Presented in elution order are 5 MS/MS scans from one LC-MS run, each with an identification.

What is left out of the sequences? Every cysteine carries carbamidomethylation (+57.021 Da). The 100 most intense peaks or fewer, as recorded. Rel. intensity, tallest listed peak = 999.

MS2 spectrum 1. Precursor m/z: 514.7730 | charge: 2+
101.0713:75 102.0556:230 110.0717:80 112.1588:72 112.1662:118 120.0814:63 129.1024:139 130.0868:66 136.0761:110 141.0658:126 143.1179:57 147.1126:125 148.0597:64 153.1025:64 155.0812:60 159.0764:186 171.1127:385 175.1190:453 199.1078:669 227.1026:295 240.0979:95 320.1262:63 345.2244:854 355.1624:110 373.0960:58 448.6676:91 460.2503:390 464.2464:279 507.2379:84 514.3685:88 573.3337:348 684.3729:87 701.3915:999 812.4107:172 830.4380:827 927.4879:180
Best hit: TPEQIDGIR
Assignment confidence: firm
Elemental formula: C43H73N13O16
Theoretical neutral mass: 1027.5298 Da
Share of listed intensity explained: 76%
Cleavages seen: 7 of 8
From protein: Methionine aminopeptidase (map, S6A242)
Fragment annotation:
701.39,y(6)
345.22,y(3)
830.44,y(7)
199.11,b(2)
175.12,y(1)
460.25,y(4)
171.11,a(2)
573.33,y(5)
227.10,internal PE
464.25,y(8) 2+
102.06,imm. E
927.49,y(8)
355.16,internal PEQ
684.37,y(6)-NH3
101.07,imm. Q

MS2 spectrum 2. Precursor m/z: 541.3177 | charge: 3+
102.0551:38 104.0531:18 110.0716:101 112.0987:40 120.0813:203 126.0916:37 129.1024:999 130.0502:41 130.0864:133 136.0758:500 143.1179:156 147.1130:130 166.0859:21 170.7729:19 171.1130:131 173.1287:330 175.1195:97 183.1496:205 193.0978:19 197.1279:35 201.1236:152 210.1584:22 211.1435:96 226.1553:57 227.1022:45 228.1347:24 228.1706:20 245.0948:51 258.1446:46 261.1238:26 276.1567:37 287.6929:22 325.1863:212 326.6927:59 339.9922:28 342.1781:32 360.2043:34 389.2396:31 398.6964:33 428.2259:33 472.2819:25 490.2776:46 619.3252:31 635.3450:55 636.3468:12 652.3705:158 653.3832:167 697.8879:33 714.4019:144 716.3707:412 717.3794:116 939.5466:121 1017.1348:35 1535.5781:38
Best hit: KVPLNMPKPEVLEK
Assignment confidence: good
Elemental formula: C74H128N18O20S
Theoretical neutral mass: 1620.9273 Da
Share of listed intensity explained: 33%
Cleavages seen: 6 of 13
From protein: Lysine--tRNA ligase (lysK, S6A0Z2)
Fragment annotation:
129.10,y(1)-H2O
714.40,y(6)
130.09,y(1)-NH3
147.11,y(1)
939.55,y(8)
211.14,b(2)-NH3
258.14,y(2)-H2O
102.06,imm. E
276.16,y(2)
697.89,y(12) 2+
389.24,y(3)
210.16,b(2)-H2O
228.17,b(2)
104.05,imm. M

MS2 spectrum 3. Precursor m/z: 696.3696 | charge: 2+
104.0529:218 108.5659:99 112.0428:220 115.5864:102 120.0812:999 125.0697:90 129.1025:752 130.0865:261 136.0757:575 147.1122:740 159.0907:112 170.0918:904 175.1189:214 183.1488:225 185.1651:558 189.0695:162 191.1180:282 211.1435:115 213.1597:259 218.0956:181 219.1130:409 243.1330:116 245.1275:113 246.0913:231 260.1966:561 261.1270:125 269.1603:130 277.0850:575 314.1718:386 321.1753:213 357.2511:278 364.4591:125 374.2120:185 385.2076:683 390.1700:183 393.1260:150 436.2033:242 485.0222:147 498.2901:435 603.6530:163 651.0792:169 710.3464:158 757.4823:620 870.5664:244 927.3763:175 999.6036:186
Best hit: NMM(+15.99)EIALEAIIK
Assignment confidence: firm
Elemental formula: C60H106N14O19S2
Theoretical neutral mass: 1390.7200 Da
Share of listed intensity explained: 38%
Cleavages seen: 6 of 11
From protein: Uridine phosphorylase (deoD, S6A9A9)
Fragment annotation:
129.10,y(1)-H2O
147.11,y(1)
385.21,internal ALEA
757.48,y(7)
260.20,y(2)
314.17,internal EIA
130.09,y(1)-NH3
870.57,y(8)
246.09,b(2)
104.05,imm. M
999.60,y(9)
390.17,internal M(+15.99)EI
218.10,a(2)
393.13,b(3)

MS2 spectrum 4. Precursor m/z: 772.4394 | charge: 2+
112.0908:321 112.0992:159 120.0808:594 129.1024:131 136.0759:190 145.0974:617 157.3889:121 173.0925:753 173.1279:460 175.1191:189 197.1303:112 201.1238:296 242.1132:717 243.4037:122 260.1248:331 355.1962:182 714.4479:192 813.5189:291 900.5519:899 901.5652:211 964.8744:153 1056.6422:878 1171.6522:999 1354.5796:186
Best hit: TASIDGVSVLAEILR
Assignment confidence: firm
Elemental formula: C67H118N18O23
Theoretical neutral mass: 1542.8617 Da
Share of listed intensity explained: 64%
Cleavages seen: 7 of 14
From protein: Flagellar motor switch protein FliG (TPE_2792, S6A9B1)
Fragment annotation:
900.55,y(8)
1056.64,y(10)
173.09,b(2)
242.11,b(3)-H2O
145.10,a(2)
173.13,internal SI-CO
260.12,b(3)
201.12,internal SI
813.52,y(7)
714.45,y(6)
175.12,y(1)
355.20,b(4)-H2O

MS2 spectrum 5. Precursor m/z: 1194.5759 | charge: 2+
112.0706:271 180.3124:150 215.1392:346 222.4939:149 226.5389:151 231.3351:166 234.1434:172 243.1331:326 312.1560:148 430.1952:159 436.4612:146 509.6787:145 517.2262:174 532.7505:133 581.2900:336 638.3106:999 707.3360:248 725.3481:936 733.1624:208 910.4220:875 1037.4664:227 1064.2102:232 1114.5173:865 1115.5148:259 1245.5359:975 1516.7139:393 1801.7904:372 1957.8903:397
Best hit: LESSGLGDIASLMGFGGASGPSYSK
Assignment confidence: good
Elemental formula: C103H162N26O37S
Theoretical neutral mass: 2387.1315 Da
Share of listed intensity explained: 59%
Cleavages seen: 8 of 24
From protein: Lipopolysaccharide biosynthesis protein (TPE_1068, S6A8C0)
Fragment annotation:
638.31,y(6)
725.35,y(7)
910.42,y(10)
1114.52,y(12)
1516.71,y(16)
215.14,a(2)
581.29,y(5)
243.13,b(2)
1115.51,y(12) M+1
707.34,y(7)-H2O
234.14,y(2)
312.16,b(3)-H2O

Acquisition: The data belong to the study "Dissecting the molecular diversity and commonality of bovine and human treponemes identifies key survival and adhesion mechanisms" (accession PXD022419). Sample details: organism: Treponema pedis; material: cell pellet. Digestion protease: trypsin. These spectra were measured on Q Exactive.